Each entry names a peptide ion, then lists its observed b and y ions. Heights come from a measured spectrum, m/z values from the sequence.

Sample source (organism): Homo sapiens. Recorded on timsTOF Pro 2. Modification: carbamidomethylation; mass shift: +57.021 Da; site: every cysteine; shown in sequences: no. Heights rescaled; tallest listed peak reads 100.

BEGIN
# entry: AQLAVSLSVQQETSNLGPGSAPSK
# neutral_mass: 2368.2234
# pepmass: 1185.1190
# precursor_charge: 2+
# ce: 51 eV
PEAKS
(331.198 96) (y3); (483.293 84) (b5)
(643.341 66) (y7); (700.362 82) (y8)
(813.446 100) (y9); (927.489 25) (y10)
(1115.569 29) (y12); (1355.717 40) (b13)
(1686.829 45) (y17)
END

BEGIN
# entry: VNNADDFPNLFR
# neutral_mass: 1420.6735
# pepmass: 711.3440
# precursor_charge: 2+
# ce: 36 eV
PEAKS
(322.187 44) (y2); (328.162 67) (b3)
(399.199 25) (b4); (514.226 10) (b5)
(549.314 100) (y4); (629.253 57) (b6)
(646.367 68) (y5); (776.321 37) (b7)
(793.436 43) (y6); (908.462 77) (y7)
(987.417 19) (b9); (1023.489 60) (y8)
(1094.526 18) (y9); (1208.569 55) (y10)
(1322.612 26) (y11)
END

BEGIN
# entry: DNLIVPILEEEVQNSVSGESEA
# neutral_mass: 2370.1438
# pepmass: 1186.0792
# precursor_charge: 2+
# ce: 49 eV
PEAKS
(343.161 92) (b3); (456.245 68) (b4)
(492.194 42) (y5); (555.314 100) (b5)
(579.226 78) (y6); (678.294 81) (y7)
(765.326 43) (y8); (765.451 70) (b7)
(878.535 55) (b8); (879.369 59) (y9)
(1007.428 56) (y10); (1007.577 23) (b9)
(1106.496 67) (y11); (1265.662 60) (b11)
(1493.624 53) (y14)
END

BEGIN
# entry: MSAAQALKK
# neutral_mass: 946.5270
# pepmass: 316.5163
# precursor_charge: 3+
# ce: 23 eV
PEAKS
(275.208 78) (y2); (290.117 75) (b3)
(388.292 40) (y3); (459.329 100) (y4)
(489.213 52) (b5); (587.388 76) (y5)
(658.425 73) (y6); (729.462 46) (y7)
END